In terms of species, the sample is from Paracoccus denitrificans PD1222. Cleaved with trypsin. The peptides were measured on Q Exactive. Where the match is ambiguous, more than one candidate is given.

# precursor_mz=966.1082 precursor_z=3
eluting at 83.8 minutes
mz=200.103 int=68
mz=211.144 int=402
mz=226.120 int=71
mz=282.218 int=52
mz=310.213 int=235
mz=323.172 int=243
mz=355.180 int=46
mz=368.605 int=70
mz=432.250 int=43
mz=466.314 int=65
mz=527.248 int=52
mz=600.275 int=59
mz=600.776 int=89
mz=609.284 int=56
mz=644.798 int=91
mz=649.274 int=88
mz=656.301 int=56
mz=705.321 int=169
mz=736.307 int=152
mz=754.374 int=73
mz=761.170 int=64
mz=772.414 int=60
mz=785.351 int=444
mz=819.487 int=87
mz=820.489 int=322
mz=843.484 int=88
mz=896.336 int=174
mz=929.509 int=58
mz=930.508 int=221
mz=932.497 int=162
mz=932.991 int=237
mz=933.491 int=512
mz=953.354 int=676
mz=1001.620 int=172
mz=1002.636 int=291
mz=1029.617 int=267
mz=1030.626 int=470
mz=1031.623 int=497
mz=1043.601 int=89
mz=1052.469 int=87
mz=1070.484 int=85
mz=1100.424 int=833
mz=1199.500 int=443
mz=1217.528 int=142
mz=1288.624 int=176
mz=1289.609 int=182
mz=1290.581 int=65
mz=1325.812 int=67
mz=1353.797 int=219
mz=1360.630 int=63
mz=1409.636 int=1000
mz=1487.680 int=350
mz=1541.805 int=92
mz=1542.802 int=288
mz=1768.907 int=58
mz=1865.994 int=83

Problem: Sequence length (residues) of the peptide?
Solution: Residues: 25.

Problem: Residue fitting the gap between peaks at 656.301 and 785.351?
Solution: Observed 129.050, residue mass 129.043, matched to glutamate (E).

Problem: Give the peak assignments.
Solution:
y_5+	649.274
y_6+ +S	736.307
y_7+ +C[Carbamidomethyl]	896.336
y_8+ +G	953.354
y_9+ +F	1100.424
y_10+ +V	1199.500
y_12+ +PL	1409.636
y_12++	705.321
b_5+	656.301
b_6+ +E	785.351
b_9+ +PTS	1070.484
b_10++ +F	609.284
b_11++ +A	644.798
b_13+ +AQ	1487.680
b_9-H2O+	1052.469
b_10-H2O++	600.275
int. AQ	200.103
int. PL	211.144
int. QP	226.120
int. PLV	310.213

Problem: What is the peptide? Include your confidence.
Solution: LFHEEEPTSFAAQPLVFGC[Carbamidomethyl]SC[Carbamidomethyl]NAER (99%)
Probable second peptide in the scan: RPIVPAGQPLPPQPSANEISPEALASVR/3 at m/z 964.53, with b_4+ 466.314, b_8+ 819.487, y_9+ 929.509, b_10+ 1029.617